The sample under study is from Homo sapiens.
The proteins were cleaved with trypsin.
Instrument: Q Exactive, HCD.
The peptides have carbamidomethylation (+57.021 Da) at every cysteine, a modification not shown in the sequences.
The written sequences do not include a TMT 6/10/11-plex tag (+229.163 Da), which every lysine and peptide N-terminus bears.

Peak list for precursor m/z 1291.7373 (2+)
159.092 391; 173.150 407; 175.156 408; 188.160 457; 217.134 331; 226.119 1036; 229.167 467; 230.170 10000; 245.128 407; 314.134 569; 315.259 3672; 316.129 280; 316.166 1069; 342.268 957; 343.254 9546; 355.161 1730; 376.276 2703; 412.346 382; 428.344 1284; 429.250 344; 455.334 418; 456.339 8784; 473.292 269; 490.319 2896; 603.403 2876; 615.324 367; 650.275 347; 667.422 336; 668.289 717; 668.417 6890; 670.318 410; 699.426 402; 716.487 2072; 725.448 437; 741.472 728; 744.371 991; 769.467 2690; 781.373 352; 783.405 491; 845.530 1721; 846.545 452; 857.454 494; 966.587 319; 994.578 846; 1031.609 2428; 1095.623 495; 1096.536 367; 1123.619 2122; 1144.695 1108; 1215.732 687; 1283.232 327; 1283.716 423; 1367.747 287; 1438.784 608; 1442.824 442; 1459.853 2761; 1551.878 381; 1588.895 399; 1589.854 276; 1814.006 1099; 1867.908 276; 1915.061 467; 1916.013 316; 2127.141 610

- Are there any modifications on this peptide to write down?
  Negative.

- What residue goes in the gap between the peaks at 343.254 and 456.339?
  The two peaks differ by 113.085; this matches leucine or isoleucine (L/I), residue mass 113.084.

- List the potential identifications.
  ILPDTPQEPFALWEILNK
Confidence: confident, 99%

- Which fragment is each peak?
  376.28: y1, 490.32: y2, 603.40: y3, 716.49: y4, 845.53: y5, 1031.61: y6, 1144.70: y7, 1215.73: y8, 1459.85: y10, 1588.90: y11, 1814.01: y13, 1915.06: y14, 2127.14: y16, 343.25: b1, 456.34: b2, 668.42: b4, 769.47: b5, 994.58: b7, 1123.62: b8, 1367.75: b10, 1438.78: b11, 473.29: y2-NH3, 1442.82: y10-NH3, 315.26: a1, 428.34: a2, 741.47: a5, 966.59: a7, 1095.62: a8, 1283.23: p-NH3^2, 217.13: PF-CO internal, 226.12: PQ internal, 245.13: PF internal, 314.13: PDT internal, 316.13: WE internal, 316.17: PFA internal, 355.16: PQE internal, 429.25: PFAL internal, 668.29: PDTPQE internal, 670.32: PQEPFA internal, 744.37: PFALWE internal, 159.09: imm(W), 230.17: tag ion

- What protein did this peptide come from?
  Collagen alpha-1(XIV) chain (COL14A1, Q05707), residues 1294 to 1311.

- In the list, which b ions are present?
  b1, b2, b4, b5, b7, b8, b10 and b11.

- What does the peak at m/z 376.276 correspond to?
  The ion y1 accounts for m/z 376.276: the last residue (K), charge 1+.

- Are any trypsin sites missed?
  Count: 0.